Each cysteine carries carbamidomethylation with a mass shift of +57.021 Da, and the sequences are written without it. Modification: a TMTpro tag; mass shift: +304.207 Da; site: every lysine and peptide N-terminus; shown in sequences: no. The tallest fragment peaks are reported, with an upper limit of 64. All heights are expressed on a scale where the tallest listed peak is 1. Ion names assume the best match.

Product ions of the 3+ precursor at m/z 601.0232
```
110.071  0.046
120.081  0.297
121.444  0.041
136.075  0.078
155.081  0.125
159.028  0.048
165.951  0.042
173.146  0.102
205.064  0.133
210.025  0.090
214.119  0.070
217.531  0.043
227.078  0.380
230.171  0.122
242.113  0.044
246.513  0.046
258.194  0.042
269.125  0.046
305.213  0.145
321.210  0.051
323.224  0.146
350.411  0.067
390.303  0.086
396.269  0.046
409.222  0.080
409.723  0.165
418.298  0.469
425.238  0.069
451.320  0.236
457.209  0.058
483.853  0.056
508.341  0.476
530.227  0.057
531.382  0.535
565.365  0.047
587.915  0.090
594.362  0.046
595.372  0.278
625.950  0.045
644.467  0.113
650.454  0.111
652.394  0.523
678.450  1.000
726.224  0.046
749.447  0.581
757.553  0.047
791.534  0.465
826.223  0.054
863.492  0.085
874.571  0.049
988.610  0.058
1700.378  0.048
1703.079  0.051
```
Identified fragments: 451.320 [y1]; 508.341 [y2]; 595.372 [y3]; 652.394 [y4]; 749.447 [y5]; 863.492 [y7]; 418.298 [b1]; 531.382 [b2]; 678.450 [b3]; 791.534 [b4]; 874.571 [b5-CH4SO]; 988.610 [b7-CH4SO]; 390.303 [a1]; 650.454 [a3]; 155.081 [int(GP)]; 205.064 [int(M(ox)G)]; 242.113 [int(PGS)]; 269.125 [int(GGPG)]; 120.081 [imm(F)]; 305.213 [whole tag]
Hits:
- IIFLM(ox)GGPGSGK: confident
Modified residues: oxidation on M5; Elemental formula: C70[13C]14H139N15[15N]4O21S; Theoretical neutral mass: 1800.0465 Da; Mass error: +0.7 ppm; Intensity explained: 69%; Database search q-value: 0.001; Organism: Rattus norvegicus; Precursor neutral mass: 1800.048 Da; Order not fixed by the main ion series: none

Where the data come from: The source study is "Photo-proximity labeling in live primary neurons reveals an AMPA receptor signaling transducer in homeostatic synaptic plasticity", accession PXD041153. The sample originates from Rattus norvegicus. Photo-proximity labeling with antibody-conjugated flavin photocatalysts was used in live primary rat neurons to biotinylate and recover proteins near the GluA1 subunit of AMPA receptors. Enriched proteins were quantified by TMT multiplexed proteomics to find interactors, leading to a calcium sensor involved in homeostatic plasticity. Conditions of this sample: material: primary neurons. The sample was digested using trypsin. Instrument of acquisition: Orbitrap Exploris 480. Fragments with a clear isotope pattern were recalculated as singly charged ions.